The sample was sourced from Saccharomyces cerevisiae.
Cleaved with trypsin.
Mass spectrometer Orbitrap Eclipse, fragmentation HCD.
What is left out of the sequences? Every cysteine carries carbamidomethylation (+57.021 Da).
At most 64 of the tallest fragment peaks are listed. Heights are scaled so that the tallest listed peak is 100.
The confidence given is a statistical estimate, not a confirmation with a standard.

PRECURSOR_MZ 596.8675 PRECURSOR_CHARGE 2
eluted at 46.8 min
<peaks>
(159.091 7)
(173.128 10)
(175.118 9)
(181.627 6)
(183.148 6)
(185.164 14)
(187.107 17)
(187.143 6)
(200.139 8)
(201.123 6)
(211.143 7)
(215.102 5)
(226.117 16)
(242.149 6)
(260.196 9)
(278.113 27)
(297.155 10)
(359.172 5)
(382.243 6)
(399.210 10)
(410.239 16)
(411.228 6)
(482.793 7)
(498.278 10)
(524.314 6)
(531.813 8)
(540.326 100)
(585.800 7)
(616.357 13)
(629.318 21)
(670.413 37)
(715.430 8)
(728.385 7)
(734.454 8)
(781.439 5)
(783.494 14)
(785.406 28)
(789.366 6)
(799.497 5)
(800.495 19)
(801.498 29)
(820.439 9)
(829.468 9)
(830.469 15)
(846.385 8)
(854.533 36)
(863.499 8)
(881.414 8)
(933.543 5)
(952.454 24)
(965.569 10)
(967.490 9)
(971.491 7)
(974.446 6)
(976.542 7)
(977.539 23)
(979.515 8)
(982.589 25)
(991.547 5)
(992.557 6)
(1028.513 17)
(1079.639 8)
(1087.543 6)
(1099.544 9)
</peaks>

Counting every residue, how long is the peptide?
11 amino acid residues.

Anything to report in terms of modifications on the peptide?
Nope.

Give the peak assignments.
- y2, 260.196
- y6, 670.413
- y7, 783.494
- y8, 854.533
- y9, 982.589
- y10, 1079.639
- y10++, 540.326
- b2, 211.143
- b4, 410.239
- b9, 933.543
- y9-NH3, 965.569
- y9-H2O++, 482.793
- y10-NH3++, 531.813
- a2, 183.148
- a4, 382.243
- int(PQA), 297.155

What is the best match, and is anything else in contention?
IPQALPLAELK
Reliability: 99%

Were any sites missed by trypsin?
None were missed.

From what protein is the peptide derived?
Chromatin modification-related protein EAF1 (EAF1, Q06337), residues 281 to 291.

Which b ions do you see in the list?
b2, b4 and b9.